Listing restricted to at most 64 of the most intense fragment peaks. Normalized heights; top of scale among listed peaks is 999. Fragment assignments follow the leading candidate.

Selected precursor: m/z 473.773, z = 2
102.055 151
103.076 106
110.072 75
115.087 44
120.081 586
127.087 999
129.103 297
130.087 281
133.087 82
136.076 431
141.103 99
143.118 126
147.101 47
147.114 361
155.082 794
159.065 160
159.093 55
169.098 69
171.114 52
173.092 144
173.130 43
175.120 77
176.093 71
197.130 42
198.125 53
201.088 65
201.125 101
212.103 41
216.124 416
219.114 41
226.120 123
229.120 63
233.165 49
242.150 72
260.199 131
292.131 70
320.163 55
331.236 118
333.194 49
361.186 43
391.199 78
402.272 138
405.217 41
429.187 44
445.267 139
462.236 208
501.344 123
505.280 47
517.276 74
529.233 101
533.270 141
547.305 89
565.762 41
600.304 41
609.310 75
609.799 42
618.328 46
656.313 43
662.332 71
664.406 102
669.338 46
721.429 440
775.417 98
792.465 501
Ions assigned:
mz,ion
147.114,y1+
260.199,y2+
331.236,y3+
402.272,y4+
501.344,y5+
664.406,y6+
721.429,y7+
792.465,y8+
445.267,y9++
155.082,b2+
226.120,b3+
129.103,y1-H2O+
130.087,y1-NH3+
669.338,b8-H2O+
127.087,a2+
198.125,a3+
141.103,int. PA-CO
143.118,int. VA-CO
169.098,int. PA
171.114,int. VA
242.150,int. VAA
292.131,int. AGY
320.163,int. GYV
391.199,int. AGYV
405.217,int. YVAA
136.076,Y immonium
Possible identities:
* GPAGYVAAIK (near certain, 99%)
Theoretical neutral mass: 945.5284 Da
Cleavages seen: 9 of 9
Protein: Dihydrolipoyl dehydrogenase, mitochondrial (LPD1, P09624)
Protein positions: 35-44
Protein's organism: Saccharomyces cerevisiae
Neutral mass: 945.531 Da
Specificity: one end was not made by the enzyme

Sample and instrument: Sampled organism(s): Saccharomyces cerevisiae. The digesting enzyme was trypsin. Fragmentation | HCD.